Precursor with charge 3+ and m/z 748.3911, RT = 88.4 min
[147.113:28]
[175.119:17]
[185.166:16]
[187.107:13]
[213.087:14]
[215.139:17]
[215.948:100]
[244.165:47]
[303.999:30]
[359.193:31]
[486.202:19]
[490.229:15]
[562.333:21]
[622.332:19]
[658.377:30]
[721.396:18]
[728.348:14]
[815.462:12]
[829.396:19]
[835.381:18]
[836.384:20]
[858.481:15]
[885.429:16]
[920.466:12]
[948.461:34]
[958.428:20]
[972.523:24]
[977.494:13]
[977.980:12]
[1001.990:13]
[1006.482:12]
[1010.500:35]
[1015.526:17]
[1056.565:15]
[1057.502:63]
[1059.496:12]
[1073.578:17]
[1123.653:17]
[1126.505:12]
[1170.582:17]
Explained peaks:
m/z 147.113: y1 +K
m/z 244.165: y2 +P
m/z 658.377: y6
m/z 858.481: y8 +SL
m/z 972.523: y9 +N
m/z 1073.578: y10 +T
m/z 829.396: b7
m/z 958.428: b8 +E
m/z 1057.502: b9 +V
m/z 1170.582: b10 +I
m/z 1056.565: y10-NH3
m/z 728.348: b13-NH3++
Candidate sequences:
1. ATYQEHVEVITNSLTEALPK (0.90)
Modifications: none; Molecular formula: C99H159N25O34; Monoisotopic mass: 2242.1481 Da; Mass error: +1.5 ppm; Matched intensity: 34%; Backbone bonds with an ion: 9 of 19; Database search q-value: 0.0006; Neutral mass: 2242.151 Da
Probable co-eluting peptide: RC[+57.0215]FIEEIPDETMVIGNYR [z=3] - y1 175.119, y5 622.332, y6 721.396, b6 835.381, b7 948.461

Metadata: Sample species: Bos taurus. Conditions of this sample: material: testes parenchyma. Digestion: trypsin. Spectra were recorded on Q Exactive using HCD fragmentation.